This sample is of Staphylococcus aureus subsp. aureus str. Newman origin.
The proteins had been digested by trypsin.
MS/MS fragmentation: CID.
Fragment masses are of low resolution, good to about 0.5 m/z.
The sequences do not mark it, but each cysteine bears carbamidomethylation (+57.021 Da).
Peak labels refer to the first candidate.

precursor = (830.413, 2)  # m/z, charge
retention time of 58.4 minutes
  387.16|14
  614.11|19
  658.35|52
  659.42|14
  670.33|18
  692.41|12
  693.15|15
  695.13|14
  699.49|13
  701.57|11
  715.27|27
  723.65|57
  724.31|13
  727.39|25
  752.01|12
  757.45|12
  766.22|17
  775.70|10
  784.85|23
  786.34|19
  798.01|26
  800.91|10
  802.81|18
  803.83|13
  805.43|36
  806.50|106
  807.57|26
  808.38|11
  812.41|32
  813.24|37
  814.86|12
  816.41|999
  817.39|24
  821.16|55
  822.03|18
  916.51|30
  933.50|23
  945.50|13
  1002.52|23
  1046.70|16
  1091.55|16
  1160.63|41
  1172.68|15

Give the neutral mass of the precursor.
Neutral mass = 2 × (m/z − 1.00728) = 1658.811 Da.

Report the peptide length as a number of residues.
Length: 14 residues.

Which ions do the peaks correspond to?
658.35: y6, 805.43: y7 +F, 933.50: y8 +Q, 1160.63: y10 +NI, 727.39: b6, 1002.52: b8 +QF, 916.51: y8-NH3, 659.42: y6 M+1

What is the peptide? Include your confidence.
  M(ox)E(-h2o)QINIQFPDGNKK [85%]

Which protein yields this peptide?
Threonine--tRNA ligase (thrS, A6QHL6), residues 1 to 14.

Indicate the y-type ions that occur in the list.
y6, y7, y8 and y10.

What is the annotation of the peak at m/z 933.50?
The m/z 933.50 peak is y8, meaning the last 8 residues (QFPDGNKK), charge 1+.

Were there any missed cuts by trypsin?
The chain stayed uncut after K13, which makes 1.